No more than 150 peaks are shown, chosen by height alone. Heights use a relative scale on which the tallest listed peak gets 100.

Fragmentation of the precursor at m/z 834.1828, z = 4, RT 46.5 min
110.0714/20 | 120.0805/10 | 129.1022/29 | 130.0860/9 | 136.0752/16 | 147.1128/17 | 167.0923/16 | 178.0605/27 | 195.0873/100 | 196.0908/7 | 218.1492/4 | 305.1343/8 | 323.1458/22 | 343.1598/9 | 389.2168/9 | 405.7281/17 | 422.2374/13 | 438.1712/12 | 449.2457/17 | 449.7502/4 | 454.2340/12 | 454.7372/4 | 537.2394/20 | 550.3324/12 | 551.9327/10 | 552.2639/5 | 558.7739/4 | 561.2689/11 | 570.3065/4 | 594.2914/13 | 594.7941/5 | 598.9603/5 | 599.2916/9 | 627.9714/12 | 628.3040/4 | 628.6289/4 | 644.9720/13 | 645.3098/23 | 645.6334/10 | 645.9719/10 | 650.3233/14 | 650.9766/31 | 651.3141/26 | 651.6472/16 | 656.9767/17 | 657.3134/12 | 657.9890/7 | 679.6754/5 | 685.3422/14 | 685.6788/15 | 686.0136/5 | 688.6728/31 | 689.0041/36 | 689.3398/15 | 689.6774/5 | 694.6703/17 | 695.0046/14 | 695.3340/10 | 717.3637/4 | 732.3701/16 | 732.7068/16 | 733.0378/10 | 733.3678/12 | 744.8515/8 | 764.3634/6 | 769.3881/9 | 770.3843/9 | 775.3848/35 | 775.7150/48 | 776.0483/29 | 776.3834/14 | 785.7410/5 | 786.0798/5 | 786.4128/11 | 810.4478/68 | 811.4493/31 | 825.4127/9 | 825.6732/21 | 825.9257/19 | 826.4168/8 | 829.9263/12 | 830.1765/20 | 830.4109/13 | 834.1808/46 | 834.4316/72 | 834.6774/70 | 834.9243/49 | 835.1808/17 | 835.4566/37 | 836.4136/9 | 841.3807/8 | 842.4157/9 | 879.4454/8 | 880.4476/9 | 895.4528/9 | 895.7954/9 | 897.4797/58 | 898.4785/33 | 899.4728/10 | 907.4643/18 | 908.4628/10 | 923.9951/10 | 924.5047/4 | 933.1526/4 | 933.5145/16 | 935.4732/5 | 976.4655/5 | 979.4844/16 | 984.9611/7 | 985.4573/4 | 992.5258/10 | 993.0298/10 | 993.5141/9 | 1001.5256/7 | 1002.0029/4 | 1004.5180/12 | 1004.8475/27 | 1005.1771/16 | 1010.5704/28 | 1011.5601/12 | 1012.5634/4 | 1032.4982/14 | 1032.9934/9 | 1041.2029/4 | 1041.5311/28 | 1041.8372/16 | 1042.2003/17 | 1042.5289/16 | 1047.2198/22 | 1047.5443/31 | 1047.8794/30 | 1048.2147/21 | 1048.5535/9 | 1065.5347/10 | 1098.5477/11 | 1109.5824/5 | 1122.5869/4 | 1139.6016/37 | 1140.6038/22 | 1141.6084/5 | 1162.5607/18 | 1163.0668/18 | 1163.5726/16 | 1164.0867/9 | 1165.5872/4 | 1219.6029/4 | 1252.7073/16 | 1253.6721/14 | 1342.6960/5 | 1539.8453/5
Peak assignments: {"147.1128": "y1", "422.2374": "y3", "550.3324": "y4", "810.4478": "y6", "405.7281": "y6++", "897.4797": "y7", "449.2457": "y7++", "1010.5704": "y8", "1139.6016": "y9", "570.3065": "y9++", "1252.7073": "y10", "1539.8453": "y13", "923.9951": "y16++", "992.5258": "y17++", "1109.5824": "y19++", "785.7410": "y20+++", "1342.6960": "y23++", "895.4528": "y23+++", "933.1526": "y24+++", "1004.5180": "y26+++", "1047.2198": "y27+++", "195.0873": "b2", "323.1458": "b3", "438.1712": "b4", "537.2394": "b5", "650.3233": "b6", "979.4844": "b9", "558.7739": "b10++", "594.2914": "b11++", "841.3807": "b15++", "561.2689": "b15+++", "598.9603": "b16+++", "627.9714": "b17+++", "984.9611": "b18++", "656.9767": "b18+++", "1041.5311": "b19++", "694.6703": "b19+++", "732.3701": "b20+++", "1162.5607": "b21++", "775.3848": "b21+++", "129.1022": "y1-H2O", "130.0860": "y1-NH3", "880.4476": "y7-NH3", "1122.5869": "y9-NH3", "1065.5347": "y18-NH3++", "305.1343": "b3-H2O", "1098.5477": "b10-H2O", "764.3634": "b14-NH3++", "1032.4982": "b19-H2O++", "167.0923": "a2", "829.9263": "parent-NH3++++", "834.1808": "parent++++", "343.1598": "internal-QDV", "389.2168": "internal-PYK", "110.0714": "immonium H", "120.0805": "immonium F", "136.0752": "immonium Y", "196.0908": "b2 13C", "449.7502": "y7++ 13C", "594.7941": "b11++ 13C", "599.2916": "b16+++ 13C", "628.3040": "b17+++ 13C", "657.3134": "b18+++ 13C", "695.0046": "b19+++ 13C", "695.3340": "b19+++ 13C2", "732.7068": "b20+++ 13C", "733.0378": "b20+++ 13C2", "733.3678": "b20+++ 13C3", "775.7150": "b21+++ 13C", "776.0483": "b21+++ 13C2", "776.3834": "b21+++ 13C3", "786.0798": "y20+++ 13C", "786.4128": "y20+++ 13C2", "811.4493": "y6 13C", "830.1765": "parent-NH3++++ 13C", "834.4316": "parent++++ 13C", "834.6774": "parent++++ 13C2", "834.9243": "parent++++ 13C3", "898.4785": "y7 13C", "924.5047": "y16++ 13C", "985.4573": "b18++ 13C", "993.0298": "y17++ 13C", "1004.8475": "y26+++ 13C", "1005.1771": "y26+++ 13C2", "1032.9934": "b19-H2O++ 13C", "1140.6038": "y9 13C", "1141.6084": "y9 13C2", "1163.0668": "b21++ 13C", "1163.5726": "b21++ 13C2"}
Proposed peptide: GHQDVITLDHAYHGHLSSLIEISPYKFQK
Probability: 99%
Competing matches: none
Precursor mass error: +2.4 ppm | Matched intensity: 67% | Protein match: Ethanolamine-phosphate phospho-lyase (ETNPPL, Q8TBG4) | Species: Homo sapiens | Neutral mass: 3332.702 Da

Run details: The sample was sourced from Homo sapiens. Peptides were produced with trypsin as the protease. Fragmentation used: HCD.